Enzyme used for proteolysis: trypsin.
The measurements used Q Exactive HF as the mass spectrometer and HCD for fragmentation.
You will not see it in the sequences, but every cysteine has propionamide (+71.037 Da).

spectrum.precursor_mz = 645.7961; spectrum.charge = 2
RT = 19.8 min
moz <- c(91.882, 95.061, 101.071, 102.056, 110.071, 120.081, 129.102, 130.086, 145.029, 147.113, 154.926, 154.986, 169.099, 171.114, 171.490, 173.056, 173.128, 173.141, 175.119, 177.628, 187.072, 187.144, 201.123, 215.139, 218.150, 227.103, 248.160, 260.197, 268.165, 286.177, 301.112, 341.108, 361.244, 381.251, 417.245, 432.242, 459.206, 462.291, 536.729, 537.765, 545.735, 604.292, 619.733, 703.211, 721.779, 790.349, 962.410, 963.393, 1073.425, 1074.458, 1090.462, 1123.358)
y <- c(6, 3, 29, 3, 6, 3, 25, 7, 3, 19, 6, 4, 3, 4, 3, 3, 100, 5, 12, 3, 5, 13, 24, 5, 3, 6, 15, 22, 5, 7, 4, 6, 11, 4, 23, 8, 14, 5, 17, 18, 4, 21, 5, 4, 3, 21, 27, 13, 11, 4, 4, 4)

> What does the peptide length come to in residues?
13 amino acid residues.

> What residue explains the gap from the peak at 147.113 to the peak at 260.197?
Observed difference: 113.084. Matching residue: leucine or isoleucine (L/I). Residue mass: 113.084.

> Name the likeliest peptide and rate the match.
1) SIQGDGEGDGDLK (99%)

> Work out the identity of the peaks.
m/z 101.071: immonium Q
m/z 102.056: immonium E
m/z 129.102: y_1-H2O
m/z 130.086: y_1-NH3
m/z 147.113: y_1
m/z 173.056: int. GD
m/z 173.128: a_2
m/z 187.072: int. GE
m/z 201.123: b_2
m/z 260.197: y_2
m/z 301.112: int. QGD
m/z 432.242: y_4
m/z 536.729: y_11-H2O^2
m/z 545.735: y_11^2
m/z 604.292: y_6
m/z 790.349: y_8
m/z 962.410: y_10
m/z 1090.462: y_11